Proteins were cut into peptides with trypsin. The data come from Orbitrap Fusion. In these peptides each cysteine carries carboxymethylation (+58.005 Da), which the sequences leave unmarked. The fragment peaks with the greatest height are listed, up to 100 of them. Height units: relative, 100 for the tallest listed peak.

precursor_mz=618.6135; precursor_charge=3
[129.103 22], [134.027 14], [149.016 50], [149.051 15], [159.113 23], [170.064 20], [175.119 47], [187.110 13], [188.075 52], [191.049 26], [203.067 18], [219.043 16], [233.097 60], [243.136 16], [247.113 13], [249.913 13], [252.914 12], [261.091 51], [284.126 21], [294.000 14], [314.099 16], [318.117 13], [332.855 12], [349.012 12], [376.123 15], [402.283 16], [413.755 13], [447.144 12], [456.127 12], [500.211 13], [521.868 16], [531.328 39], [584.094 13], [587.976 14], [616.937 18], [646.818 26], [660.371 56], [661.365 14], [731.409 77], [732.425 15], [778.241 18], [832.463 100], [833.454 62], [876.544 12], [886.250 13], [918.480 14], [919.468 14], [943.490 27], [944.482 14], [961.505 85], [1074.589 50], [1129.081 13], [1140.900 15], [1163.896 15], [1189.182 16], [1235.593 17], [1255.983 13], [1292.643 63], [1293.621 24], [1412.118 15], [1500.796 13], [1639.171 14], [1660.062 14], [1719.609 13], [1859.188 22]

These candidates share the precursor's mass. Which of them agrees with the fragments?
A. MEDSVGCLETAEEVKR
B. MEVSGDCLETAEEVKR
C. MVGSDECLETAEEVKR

A. Matching the b and y ions to the spectrum gives 12 for A, 10 for B and 9 for C.

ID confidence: very strong, 99%
Interpreted peaks:
- int SV-CO, 159.11
- y1, 175.12
- int SV, 187.11
- int GC-CO, 191.05
- int DS, 203.07
- int GC, 219.04
- a2, 233.10
- int LE, 243.14
- b2, 261.09
- b3, 376.12
- y3, 402.28
- y4, 531.33
- y11^2+, 646.82
- y5, 660.37
- y6, 731.41
- y7, 832.46
- y8-H2O, 943.49
- y8-NH3, 944.48
- y8, 961.51
- y9, 1074.59
- y10, 1235.59
- y11, 1292.64